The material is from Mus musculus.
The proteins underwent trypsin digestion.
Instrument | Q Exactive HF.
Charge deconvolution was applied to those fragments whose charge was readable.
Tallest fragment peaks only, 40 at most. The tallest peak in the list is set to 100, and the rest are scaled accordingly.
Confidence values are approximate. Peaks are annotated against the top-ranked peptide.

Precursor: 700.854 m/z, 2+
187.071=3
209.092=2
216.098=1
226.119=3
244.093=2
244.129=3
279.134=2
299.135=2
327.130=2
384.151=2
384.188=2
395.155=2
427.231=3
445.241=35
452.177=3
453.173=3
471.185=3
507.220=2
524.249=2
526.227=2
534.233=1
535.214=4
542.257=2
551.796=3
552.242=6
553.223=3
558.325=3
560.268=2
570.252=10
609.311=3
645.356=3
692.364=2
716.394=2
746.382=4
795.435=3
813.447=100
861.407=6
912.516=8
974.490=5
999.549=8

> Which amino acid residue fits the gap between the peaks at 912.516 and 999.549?
The gap amounts to 87.033; the matching residue is serine (S) at residue mass 87.032.

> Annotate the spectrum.
187.071 -> b2 | 216.098 -> a3 | 244.093 -> b3 | 299.135 -> internal PGGS | 384.151 -> b5-H2O | 427.231 -> y5-H2O | 445.241 -> y5 | 471.185 -> b6-H2O | 558.325 -> y6 | 570.252 -> b7-H2O | 645.356 -> y7 | 716.394 -> y8 | 795.435 -> y9-H2O | 813.447 -> y9 | 912.516 -> y10 | 999.549 -> y11

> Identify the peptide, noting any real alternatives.
GEGGTSVPASLPGGSK 0.99

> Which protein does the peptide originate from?
Zinc finger protein 385A (Znf385a, Q8VD12), residues 176 to 191; number of other genes with the same peptide: 1.

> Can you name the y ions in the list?
y5, y6, y7, y8, y9, y10 and y11.

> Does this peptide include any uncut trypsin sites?
Missed sites: 0.

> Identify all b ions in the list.
b2 and b3.